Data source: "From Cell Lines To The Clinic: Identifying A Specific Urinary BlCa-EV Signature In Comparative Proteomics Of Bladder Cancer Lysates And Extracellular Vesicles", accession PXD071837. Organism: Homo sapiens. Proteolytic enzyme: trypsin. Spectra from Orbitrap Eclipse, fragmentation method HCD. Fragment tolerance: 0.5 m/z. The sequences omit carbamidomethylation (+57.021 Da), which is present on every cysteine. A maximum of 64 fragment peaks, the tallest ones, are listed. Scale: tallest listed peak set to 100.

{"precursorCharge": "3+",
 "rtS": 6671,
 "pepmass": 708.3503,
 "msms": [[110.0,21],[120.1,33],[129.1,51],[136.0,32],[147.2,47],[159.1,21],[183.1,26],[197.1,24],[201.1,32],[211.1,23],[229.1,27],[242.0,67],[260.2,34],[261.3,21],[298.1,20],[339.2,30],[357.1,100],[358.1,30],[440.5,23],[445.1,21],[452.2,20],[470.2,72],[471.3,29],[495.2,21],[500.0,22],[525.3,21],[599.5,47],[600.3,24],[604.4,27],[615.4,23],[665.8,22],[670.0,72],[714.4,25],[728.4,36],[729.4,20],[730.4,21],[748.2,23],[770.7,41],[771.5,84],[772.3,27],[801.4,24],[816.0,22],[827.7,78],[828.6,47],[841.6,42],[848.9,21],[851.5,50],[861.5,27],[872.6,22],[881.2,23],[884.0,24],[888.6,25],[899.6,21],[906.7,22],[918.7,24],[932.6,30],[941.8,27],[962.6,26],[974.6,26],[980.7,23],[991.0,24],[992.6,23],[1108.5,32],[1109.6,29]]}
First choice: [+27.9949]-NVDLLSDMVQEHDEPILK 85%
PTMs: formylation on the N-terminus | Mass error: +1.8 ppm | Share of listed intensity explained: 47% | Bond coverage: 12 of 17 | Source protein: Nucleosome assembly protein 1-like 1 (NAP1L1, P55209) | Position in protein: 177-194 | Organism: Homo sapiens | Residues whose order the peaks leave open: S6-D7, Q10-E11, E14-I16
Peak labels:
| m/z | ion |
|---|---|
| 357.1 | b3 |
| 827.7 | y14(2+) or b14(2+) |
| 670.0 | y11(2+) |
| 470.2 | y4 or b4 |
| 242.0 | b2 |
| 129.1 | y1-H2O |
| 851.5 | y7 |
| 599.5 | y5 |
| 147.2 | y1 |
| 770.7 | y13(2+) |
| 260.2 | y2 |
| 1108.5 | y9 |
| 339.2 | b3-H2O |
| 932.6 | b16(2+) |
| 358.1 | b3 M+1 |
| 604.4 | y10(2+) |
| 941.8 | y16(2+) |
| 962.6 | y8-H2O |
| 714.4 | y6 |
| 884.0 | y15(2+) |
| 991.0 | y17(2+) |
| 110.0 | imm(H) |
| 452.2 | b4-H2O or y4-H2O |